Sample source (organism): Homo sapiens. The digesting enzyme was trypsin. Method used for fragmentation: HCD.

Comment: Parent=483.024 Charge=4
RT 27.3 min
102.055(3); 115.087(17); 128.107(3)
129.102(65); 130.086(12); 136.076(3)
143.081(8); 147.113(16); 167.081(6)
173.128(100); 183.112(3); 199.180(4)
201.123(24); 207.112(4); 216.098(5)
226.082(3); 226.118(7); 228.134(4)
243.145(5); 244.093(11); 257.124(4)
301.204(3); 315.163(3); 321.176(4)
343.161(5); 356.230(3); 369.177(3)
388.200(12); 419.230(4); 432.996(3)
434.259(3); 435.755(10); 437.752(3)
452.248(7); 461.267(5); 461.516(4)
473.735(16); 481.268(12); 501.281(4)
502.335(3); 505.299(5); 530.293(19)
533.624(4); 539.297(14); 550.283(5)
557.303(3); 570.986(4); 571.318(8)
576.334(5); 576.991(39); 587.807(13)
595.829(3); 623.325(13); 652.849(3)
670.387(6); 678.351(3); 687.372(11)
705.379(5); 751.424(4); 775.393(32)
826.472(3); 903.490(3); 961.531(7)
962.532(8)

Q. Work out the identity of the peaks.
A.
173.128,a2+
129.102,y1-H2O+
576.991,y16+++
775.393,y7+
201.123,b2+
530.293,y10++
147.113,y1+
539.297,y15+++
623.325,y12++
587.807,y11++
130.086,y1-NH3+
388.200,y7++
687.372,y13++
244.093,ADG internal
435.755,b8++
226.118,PQ internal
452.248,y8++
550.283,y5+
216.098,TN internal
343.161,ADGV internal
461.267,y17++++
243.145,NK internal
751.424,y14++
228.134,LN internal
501.281,y14+++
461.516,y17++++ isotope
356.230,LNK internal
432.996,y16++++
903.490,y8+
183.112,b2-H2O+

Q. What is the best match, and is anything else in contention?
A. SLLNKKADGVKPQTNSTK 0.99